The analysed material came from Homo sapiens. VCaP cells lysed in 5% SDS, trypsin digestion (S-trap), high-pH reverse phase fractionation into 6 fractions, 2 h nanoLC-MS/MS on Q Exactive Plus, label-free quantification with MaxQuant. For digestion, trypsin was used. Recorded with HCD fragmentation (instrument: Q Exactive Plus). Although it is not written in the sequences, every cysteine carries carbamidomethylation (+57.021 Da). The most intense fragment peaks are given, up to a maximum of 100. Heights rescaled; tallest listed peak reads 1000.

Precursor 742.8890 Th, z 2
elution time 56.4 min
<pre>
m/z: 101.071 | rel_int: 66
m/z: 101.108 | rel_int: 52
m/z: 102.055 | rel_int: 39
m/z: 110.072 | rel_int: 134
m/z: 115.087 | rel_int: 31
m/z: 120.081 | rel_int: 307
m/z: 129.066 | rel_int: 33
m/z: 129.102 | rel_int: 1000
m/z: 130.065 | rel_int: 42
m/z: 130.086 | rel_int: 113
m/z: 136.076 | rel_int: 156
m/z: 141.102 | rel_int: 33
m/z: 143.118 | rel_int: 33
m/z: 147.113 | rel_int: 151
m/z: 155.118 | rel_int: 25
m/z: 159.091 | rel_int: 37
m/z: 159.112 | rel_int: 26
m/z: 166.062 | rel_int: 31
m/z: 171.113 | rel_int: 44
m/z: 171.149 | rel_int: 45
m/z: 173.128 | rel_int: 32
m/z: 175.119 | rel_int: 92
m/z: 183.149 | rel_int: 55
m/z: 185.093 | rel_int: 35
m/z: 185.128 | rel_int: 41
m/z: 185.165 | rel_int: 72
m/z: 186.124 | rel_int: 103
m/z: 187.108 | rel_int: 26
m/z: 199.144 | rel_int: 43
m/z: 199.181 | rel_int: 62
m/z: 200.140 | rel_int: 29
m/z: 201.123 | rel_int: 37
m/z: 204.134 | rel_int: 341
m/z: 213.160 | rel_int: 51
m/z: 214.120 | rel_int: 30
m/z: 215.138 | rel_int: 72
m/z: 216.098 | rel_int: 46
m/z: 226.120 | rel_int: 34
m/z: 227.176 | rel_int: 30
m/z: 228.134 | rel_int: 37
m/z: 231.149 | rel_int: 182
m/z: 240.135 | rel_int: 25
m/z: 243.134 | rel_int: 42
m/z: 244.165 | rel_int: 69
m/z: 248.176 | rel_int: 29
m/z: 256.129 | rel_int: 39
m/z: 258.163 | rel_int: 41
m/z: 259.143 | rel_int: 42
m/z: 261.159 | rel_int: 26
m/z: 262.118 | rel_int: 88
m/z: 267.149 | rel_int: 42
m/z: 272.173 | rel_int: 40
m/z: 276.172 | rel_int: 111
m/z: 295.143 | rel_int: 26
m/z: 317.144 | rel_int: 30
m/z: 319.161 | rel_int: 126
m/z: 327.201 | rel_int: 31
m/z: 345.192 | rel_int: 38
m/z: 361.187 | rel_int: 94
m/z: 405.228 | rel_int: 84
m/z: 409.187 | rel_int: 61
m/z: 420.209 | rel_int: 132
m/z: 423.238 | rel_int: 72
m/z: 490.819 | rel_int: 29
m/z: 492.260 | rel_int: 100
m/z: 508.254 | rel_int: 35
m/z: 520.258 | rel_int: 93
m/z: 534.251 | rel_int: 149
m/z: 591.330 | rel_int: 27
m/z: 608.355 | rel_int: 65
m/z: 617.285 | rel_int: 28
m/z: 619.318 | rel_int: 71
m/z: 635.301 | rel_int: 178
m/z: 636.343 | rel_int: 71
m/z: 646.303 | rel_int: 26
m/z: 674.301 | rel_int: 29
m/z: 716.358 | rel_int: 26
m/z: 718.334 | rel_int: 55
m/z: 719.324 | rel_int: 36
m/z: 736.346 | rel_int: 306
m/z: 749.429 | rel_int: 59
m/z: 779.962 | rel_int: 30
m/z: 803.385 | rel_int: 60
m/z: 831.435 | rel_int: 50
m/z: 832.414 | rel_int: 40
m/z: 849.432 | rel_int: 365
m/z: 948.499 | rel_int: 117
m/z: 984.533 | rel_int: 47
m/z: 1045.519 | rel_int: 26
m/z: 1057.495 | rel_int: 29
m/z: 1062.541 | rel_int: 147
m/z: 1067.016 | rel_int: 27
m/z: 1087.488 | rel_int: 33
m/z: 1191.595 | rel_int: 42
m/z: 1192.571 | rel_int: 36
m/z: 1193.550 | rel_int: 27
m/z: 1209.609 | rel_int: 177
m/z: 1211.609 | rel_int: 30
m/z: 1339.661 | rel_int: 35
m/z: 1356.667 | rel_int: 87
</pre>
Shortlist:
1. KFFNVLTTNTDGK (prob. 99%)
Mods: none
Precursor error: -2.5 ppm
Matched intensity: 68%
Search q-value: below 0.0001
Source protein: Gamma-glutamyl hydrolase (GGH, Q92820)
Residues: 212-224
Protein's organism: Homo sapiens
Neutral mass: 1483.763 Da
Order not fixed by the main ion series: none
Ion assignments: {"a1": 101.108, "immonium F": 120.081, "y1-H2O": 129.102, "y1-NH3": 130.086, "y1": 147.113, "int(VL-CO)": 185.165, "y2-H2O": 186.124, "y2-NH3": 187.108, "y2": 204.134, "int(VL)": 213.160, "int(NV)": 214.120, "int(LT)": 215.138, "int(TN)": 216.098, "a2": 248.176, "b2-H2O": 258.163, "b2-NH3": 259.143, "int(FN)": 262.118, "int(FF-CO)": 267.149, "b2": 276.172, "int(FF)": 295.143, "int(TTN)": 317.144, "y3": 319.161, "int(NVL)": 327.201, "int(FNV)": 361.187, "b3-H2O": 405.228, "int(FFN)": 409.187, "y4": 420.209, "b3": 423.238, "int(FFNV)": 508.254, "b4-NH3": 520.258, "y5": 534.251, "y6-H2O": 617.285, "b5-NH3": 619.318, "y6": 635.301, "y7-H2O": 718.334, "y7-NH3": 719.324, "y7": 736.346, "b6": 749.429, "y8": 849.432, "y9": 948.499, "y10-NH3": 1045.519, "y10": 1062.541, "y11-H2O": 1191.595, "y11": 1209.609, "y12-NH3": 1339.661, "y12": 1356.667}